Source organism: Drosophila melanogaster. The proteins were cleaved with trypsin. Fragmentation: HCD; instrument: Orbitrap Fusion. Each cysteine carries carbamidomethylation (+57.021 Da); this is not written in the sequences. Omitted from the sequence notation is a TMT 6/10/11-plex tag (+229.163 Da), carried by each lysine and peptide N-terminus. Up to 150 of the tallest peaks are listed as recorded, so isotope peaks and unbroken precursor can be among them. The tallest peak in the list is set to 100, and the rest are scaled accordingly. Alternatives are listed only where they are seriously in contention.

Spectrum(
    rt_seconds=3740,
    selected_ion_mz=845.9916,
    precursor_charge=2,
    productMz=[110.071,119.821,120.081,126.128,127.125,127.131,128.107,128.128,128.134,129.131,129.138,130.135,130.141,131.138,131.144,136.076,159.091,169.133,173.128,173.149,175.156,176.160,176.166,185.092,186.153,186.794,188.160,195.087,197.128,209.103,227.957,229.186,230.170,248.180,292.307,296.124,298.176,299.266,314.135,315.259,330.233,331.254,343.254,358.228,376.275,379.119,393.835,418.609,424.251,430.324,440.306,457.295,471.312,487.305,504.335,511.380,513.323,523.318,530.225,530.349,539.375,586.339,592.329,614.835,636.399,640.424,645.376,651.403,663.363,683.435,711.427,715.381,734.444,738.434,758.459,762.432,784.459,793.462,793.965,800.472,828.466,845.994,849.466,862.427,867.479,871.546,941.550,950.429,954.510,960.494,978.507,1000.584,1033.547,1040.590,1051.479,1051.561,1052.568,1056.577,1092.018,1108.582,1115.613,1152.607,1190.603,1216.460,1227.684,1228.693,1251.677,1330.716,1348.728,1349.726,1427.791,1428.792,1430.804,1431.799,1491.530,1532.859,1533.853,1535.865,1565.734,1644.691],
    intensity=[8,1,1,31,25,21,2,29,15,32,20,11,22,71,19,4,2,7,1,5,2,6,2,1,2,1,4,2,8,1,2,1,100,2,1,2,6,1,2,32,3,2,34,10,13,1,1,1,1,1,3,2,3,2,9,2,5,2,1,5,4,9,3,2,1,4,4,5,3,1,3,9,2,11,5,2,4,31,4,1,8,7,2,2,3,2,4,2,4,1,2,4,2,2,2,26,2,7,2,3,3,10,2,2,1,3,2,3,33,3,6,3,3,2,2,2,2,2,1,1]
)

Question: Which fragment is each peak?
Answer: {"120.08": "imm F", "126.13": "tag reporter", "127.13": "tag reporter", "127.13": "tag reporter", "128.13": "tag reporter", "128.13": "tag reporter", "129.13": "tag reporter", "129.14": "tag reporter", "130.14": "tag reporter", "130.14": "tag reporter", "131.14": "tag reporter", "131.14": "tag reporter", "230.17": "whole tag", "296.12": "PSE-H2O internal", "298.18": "PVT internal", "314.14": "PSE internal", "315.26": "a1+", "343.25": "b1+", "376.28": "y1+", "440.31": "b2+", "487.31": "y2-NH3+", "504.34": "y2+", "511.38": "a3+", "539.38": "b3+", "640.42": "b4+", "651.40": "y3+", "738.43": "y4+", "845.99": "precursor++", "849.47": "y5-H2O+", "867.48": "y5+", "954.51": "y6+", "1033.55": "y7-H2O+", "1040.59": "b8+", "1051.56": "y7+", "1052.57": "y7+ isotope", "1152.61": "y8+", "1251.68": "y9+", "1330.72": "y10-H2O+", "1348.73": "y10+", "1349.73": "y10+ isotope"}

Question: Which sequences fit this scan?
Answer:
1) IPVTPSESFQK, very strong

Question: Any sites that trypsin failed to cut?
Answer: None were missed.